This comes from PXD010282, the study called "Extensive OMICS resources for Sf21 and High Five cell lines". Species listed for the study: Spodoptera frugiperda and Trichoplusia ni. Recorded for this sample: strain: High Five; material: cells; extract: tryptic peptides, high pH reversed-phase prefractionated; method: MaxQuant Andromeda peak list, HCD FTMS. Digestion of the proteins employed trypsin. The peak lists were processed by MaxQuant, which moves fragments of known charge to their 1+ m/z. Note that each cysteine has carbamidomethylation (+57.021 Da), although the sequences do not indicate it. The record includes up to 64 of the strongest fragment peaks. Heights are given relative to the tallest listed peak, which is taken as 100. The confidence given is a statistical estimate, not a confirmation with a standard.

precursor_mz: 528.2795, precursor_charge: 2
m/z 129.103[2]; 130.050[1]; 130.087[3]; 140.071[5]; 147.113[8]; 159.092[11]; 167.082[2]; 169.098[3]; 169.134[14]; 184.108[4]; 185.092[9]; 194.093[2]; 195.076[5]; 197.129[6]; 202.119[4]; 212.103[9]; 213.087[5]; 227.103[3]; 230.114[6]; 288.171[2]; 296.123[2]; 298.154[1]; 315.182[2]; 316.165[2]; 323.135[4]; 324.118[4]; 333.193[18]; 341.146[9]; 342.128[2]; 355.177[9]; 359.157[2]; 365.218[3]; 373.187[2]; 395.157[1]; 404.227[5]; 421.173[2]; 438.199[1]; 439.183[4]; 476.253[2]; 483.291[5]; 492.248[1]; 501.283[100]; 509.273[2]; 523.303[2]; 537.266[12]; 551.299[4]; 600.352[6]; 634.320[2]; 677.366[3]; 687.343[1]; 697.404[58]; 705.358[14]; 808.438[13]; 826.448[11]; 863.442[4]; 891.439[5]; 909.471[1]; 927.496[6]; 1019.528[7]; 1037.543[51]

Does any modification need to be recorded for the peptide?
No reportable modification.

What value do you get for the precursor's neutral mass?
Neutral mass = 2 × (m/z − 1.00728) = 1054.544 Da.

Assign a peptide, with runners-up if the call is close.
* QTEPVPAWK | confident, 99%

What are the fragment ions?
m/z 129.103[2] y(1)-H2O; 130.050[1] ?; 130.087[3] y(1)-NH3; 140.071[5] ?; 147.113[8] y(1); 159.092[11] imm. W; 167.082[2] ?; 169.098[3] internal-PA; 169.134[14] internal-PV-CO; 184.108[4] ?; 185.092[9] ?; 194.093[2] ?; 195.076[5] ?; 197.129[6] internal-PV; 202.119[4] a(2); 212.103[9] b(2)-H2O; 213.087[5] b(2)-NH3; 227.103[3] internal-EP; 230.114[6] b(2); 288.171[2] ?; 296.123[2] ?; 298.154[1] ?; 315.182[2] y(2)-H2O; 316.165[2] y(2)-NH3; 323.135[4] ?; 324.118[4] ?; 333.193[18] y(2); 341.146[9] b(3)-H2O; 342.128[2] b(3)-NH3; 355.177[9] internal-PAW; 359.157[2] b(3); 365.218[3] internal-PVPA; 373.187[2] ?; 395.157[1] ?; 404.227[5] y(3); 421.173[2] ?; 438.199[1] b(4)-H2O; 439.183[4] b(4)-NH3; 476.253[2] ?; 483.291[5] ?; 492.248[1] ?; 501.283[100] y(4); 509.273[2] ?; 523.303[2] ?; 537.266[12] b(5)-H2O; 551.299[4] internal-PVPAW; 600.352[6] y(5); 634.320[2] b(6)-H2O; 677.366[3] ?; 687.343[1] ?; 697.404[58] y(6); 705.358[14] b(7)-H2O; 808.438[13] y(7)-H2O; 826.448[11] y(7); 863.442[4] ?; 891.439[5] b(8)-H2O; 909.471[1] ?; 927.496[6] y(8); 1019.528[7] ?; 1037.543[51] ?

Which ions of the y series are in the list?
y1, y2, y3, y4, y5, y6, y7 and y8.